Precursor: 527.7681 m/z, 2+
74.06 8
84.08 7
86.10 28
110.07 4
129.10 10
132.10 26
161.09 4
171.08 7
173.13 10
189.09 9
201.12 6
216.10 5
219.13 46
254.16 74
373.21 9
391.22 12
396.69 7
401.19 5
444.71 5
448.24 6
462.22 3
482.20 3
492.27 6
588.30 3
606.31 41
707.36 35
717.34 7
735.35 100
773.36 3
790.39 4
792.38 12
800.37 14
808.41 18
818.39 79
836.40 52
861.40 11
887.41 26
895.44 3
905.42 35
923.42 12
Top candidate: RPHTNETSL
Probability: 99%
Formula: C43H71N15O16 | Calculated monoisotopic mass: 1053.5203 Da | Precursor mass error: +1.3 ppm | Cleavages seen: 7 of 8 | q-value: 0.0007 | Precursor neutral mass: 1053.522 Da
Peak assignments:
735.35,b6
818.39,b7-H2O
254.16,b2
836.40,b7
219.13,y2
606.31,b5
707.36,a6
905.42,b8-H2O
86.10,immonium L/I
132.10,y1
808.41,a7
391.22,b3
923.42,b8
189.09,int TS
373.21,b3-H2O
74.06,immonium T
171.08,int TS-H2O
717.34,b6-H2O
492.27,b4
201.12,y2-H2O
401.19,y7 2+
216.10,int TN
110.07,immonium H
161.09,int TS-CO
588.30,b5-H2O
895.44,a8
462.22,b8 2+
482.20,int HTNE

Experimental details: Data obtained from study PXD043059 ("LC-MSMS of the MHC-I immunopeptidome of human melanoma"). In terms of species, the sample is from Homo sapiens. Sample conditions: extract: MHC class I immunoprecipitated peptides. Protease treatment was omitted before the peptides were measured. Spectra from orbitrap.